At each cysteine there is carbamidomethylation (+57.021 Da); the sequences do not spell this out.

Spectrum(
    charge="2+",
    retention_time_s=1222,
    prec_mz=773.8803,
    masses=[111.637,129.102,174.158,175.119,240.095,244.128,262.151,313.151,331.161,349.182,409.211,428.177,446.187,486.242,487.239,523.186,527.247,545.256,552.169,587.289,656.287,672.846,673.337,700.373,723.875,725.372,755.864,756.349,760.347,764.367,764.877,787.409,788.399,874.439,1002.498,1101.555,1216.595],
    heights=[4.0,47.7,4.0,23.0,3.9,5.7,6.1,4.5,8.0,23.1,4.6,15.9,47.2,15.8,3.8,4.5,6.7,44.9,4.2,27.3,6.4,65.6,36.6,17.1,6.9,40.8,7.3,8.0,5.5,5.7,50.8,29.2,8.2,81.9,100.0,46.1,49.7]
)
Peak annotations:
m/z 1002.498: y9
m/z 874.439: y8
m/z 672.846: y12 2+
m/z 764.877: prec-H2O 2+
m/z 1216.595: y11
m/z 446.187: b4
m/z 1101.555: y10
m/z 545.256: b5
m/z 787.409: y7
m/z 587.289: y5
m/z 349.182: y3
m/z 175.119: y1
m/z 700.373: y6
m/z 428.177: b4-H2O
m/z 486.242: y4
m/z 331.161: b3
m/z 527.247: b5-H2O
m/z 656.287: b6-NH3
m/z 262.151: y2
m/z 244.128: int(DK)
m/z 760.347: b7
m/z 313.151: b3-H2O
Assignment: SDKDVQSSLTHSSR - 99%
Elemental formula: C61H103N21O26
Theoretical neutral mass: 1545.7383 Da
Error: +5.0 ppm
Intensity explained: 78%
Backbone bonds with an ion: 12 of 13
Source protein: NK-tumor recognition protein (NKTR, P30414)
Organism: Homo sapiens
Stretches of unproven order: S1-D2

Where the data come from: The sample is from Homo sapiens. The sample: strain: HEK293T; material: cells. Digestion of the proteins employed trypsin. Fragmentation mode: HCD.